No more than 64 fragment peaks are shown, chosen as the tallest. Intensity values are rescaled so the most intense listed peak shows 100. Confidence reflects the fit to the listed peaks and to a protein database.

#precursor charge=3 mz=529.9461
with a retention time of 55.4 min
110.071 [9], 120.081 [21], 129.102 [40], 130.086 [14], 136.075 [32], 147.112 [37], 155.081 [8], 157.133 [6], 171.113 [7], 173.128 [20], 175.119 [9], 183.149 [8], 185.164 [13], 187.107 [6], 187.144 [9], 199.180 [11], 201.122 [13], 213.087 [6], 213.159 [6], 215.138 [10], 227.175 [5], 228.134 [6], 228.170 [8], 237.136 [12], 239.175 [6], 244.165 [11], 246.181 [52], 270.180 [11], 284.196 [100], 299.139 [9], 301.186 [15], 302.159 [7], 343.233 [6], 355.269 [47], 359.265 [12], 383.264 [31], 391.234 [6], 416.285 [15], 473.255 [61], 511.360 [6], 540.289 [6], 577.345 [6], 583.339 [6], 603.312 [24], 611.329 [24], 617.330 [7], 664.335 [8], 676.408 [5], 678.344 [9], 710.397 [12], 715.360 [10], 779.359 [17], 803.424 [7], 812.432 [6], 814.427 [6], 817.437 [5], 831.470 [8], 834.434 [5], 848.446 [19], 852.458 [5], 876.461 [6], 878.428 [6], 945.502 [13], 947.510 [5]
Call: HVVFGAVVDGM(+15.99)DVVK, confident
Modifications: oxidation on M11
Precursor error: +2.4 ppm
Share of listed intensity explained: 34%
Backbone bonds with an ion: 9 of 14
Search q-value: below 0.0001
Residues whose order the peaks leave open: H1-V2, V3-G5, G10-D12
Explained peaks: y1 +K (147.112), y2 +V (246.181), y3^2 +V (173.128), y6 +GM(+15.99)D (664.335), y7 +D (779.359), y8 +V (878.428), b2 +HV (237.136), b5 +VFG (540.289), b6 +A (611.329), b7 +V (710.397), y1-18 (129.102), y1-17 (130.086), y2-18 (228.170), y7-64 (715.360), y8-64 (814.427), int(GAV) (228.134), int(AVV) (270.180), H immonium (110.071), F immonium (120.081)

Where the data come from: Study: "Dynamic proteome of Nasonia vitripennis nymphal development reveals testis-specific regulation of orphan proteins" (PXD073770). Sampled organism(s): Nasonia vitripennis. Protein digestion was performed with trypsin. Analysis was carried out on Q Exactive HF.